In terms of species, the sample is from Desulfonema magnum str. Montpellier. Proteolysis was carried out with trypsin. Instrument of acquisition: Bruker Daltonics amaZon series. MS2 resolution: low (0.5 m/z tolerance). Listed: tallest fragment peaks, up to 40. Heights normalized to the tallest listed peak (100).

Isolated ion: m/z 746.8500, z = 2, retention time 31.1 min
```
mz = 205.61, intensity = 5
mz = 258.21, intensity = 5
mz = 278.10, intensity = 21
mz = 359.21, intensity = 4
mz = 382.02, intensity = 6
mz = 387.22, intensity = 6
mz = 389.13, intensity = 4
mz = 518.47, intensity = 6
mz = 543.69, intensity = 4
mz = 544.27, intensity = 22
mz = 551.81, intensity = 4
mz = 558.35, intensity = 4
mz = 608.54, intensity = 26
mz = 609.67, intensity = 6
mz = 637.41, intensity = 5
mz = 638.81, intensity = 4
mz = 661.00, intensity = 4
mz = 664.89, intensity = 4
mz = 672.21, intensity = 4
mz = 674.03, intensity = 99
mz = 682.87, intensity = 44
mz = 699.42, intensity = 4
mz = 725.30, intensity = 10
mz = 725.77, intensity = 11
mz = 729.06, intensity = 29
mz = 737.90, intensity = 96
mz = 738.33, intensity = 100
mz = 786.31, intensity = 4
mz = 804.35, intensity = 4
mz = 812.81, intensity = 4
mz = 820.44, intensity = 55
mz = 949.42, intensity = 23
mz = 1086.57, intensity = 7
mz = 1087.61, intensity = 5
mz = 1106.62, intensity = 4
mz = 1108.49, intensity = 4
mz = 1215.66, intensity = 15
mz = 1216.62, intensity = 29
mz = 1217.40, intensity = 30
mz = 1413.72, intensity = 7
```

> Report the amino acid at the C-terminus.
Lysine (K)

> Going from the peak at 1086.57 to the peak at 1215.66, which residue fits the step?
For a gap of 129.09, the match is glutamate (E), with residue mass 129.04.

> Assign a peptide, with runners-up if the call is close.
TREGNDLYHEMK (very high)

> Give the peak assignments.
278.10 -> y2; 544.27 -> y4; 820.44 -> y6; 1106.62 -> y9; 258.21 -> b2; 387.22 -> b3; 558.35 -> b5; 786.31 -> b7; 949.42 -> b8; 1086.57 -> b9; 1215.66 -> b10; 608.54 -> b10++; 674.03 -> b11++; 389.13 -> y3-H2O; 359.21 -> a3; 738.33 -> precursor-H2O++; 1087.61 -> b9 isotope

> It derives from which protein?
ATP synthase subunit beta (atpD, A0A975BXK7), residues 191 to 202.